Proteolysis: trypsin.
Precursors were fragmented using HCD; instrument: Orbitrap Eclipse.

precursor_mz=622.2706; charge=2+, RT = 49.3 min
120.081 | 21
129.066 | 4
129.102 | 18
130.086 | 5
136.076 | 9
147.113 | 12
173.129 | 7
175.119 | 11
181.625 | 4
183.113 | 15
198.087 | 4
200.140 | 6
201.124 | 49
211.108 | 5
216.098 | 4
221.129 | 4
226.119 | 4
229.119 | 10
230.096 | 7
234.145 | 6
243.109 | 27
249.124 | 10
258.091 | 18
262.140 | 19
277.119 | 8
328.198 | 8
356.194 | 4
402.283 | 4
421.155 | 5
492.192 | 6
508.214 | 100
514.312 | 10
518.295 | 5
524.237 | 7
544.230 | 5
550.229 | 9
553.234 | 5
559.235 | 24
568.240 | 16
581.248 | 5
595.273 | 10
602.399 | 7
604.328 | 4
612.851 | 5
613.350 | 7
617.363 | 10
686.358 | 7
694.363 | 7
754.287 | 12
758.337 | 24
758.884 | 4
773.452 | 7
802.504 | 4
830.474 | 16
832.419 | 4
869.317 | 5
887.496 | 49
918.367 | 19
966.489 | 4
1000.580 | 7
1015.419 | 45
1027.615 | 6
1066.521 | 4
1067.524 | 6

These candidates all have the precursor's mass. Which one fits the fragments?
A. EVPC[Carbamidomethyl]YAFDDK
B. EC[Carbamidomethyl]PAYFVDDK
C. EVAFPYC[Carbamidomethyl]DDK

The answer is A, EVPC[Carbamidomethyl]YAFDDK.

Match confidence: 0.99
Fragment matches: 147.113 (y(1) +K), 262.140 (y(2) +D), 524.237 (y(4) +FD), 595.273 (y(5) +A), 758.337 (y(6) +Y), 918.367 (y(7) +C[Carbamidomethyl]), 1015.419 (y(8) +P), 508.214 (y(8)²⁺), 229.119 (b(2) +EV), 129.102 (y(1)-H2O), 130.086 (y(1)-NH3), 211.108 (b(2)-H2O), 201.124 (a(2)), 230.096 (int(PC[Carbamidomethyl]-CO)), 258.091 (int(PC[Carbamidomethyl])), 421.155 (int(PC[Carbamidomethyl]Y)), 492.192 (int(PC[Carbamidomethyl]YA)), 754.287 (int(PC[Carbamidomethyl]YAFD)), 120.081 (immonium F), 136.076 (immonium Y)